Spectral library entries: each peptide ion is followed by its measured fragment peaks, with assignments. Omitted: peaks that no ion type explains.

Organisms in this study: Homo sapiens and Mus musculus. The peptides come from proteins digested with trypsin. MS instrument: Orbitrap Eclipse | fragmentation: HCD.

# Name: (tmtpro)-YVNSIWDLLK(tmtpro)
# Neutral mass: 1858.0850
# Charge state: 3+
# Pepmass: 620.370
# Ion m/z,RelativeIntensity,ion
136.076,0.03,imm(Y)
159.092,0.45,imm(W)
173.128,0.04,int SI-CO
201.123,0.07,int SI
302.114,0.17,int WD
305.215,0.17,cleaved tag
415.198,0.05,int IWD
440.283,0.09,a1
451.320,1.00,y1
468.278,0.48,b1
539.351,0.03,a2
564.404,0.51,y2
567.346,0.39,b2
653.394,0.03,a3
677.487,0.11,y3
681.389,0.34,b3
740.426,0.13,a4
750.410,0.45,b4-H2O
768.420,0.62,b4
792.514,0.11,y4
853.510,0.07,a5
863.493,0.08,b5-H2O
864.484,0.03,b5-NH3
881.504,0.19,b5
978.592,0.04,y5
1182.609,0.09,b7
Confidence: 99%

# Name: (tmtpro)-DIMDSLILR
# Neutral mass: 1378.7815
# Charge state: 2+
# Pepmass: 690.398
# Ion m/z,RelativeIntensity,ion
158.092,0.08,y1-NH3
175.119,0.45,y1
199.181,0.04,int LI-CO
201.123,0.06,int SL
227.175,0.04,int LI
271.177,0.12,y2-NH3
288.203,0.09,y2
305.215,0.08,cleaved tag
314.209,0.07,int SLI
384.260,0.05,y3-NH3
401.287,0.04,y3
420.242,0.18,b1
447.191,0.04,int IMDS
514.371,0.06,y4
533.326,0.09,b2
583.393,0.04,y5-H2O
601.403,1.00,y5
664.366,0.06,b3
681.393,0.05,precursor-H2O++
699.405,0.03,y6-NH3
716.430,0.05,y6
779.392,0.27,b4
847.470,0.05,y7
848.413,0.12,b5-H2O
866.424,0.28,b5
951.511,0.06,a6
960.554,0.58,y8
961.498,0.07,b6-H2O
979.508,0.13,b6
1092.590,0.05,b7
Confidence: 99%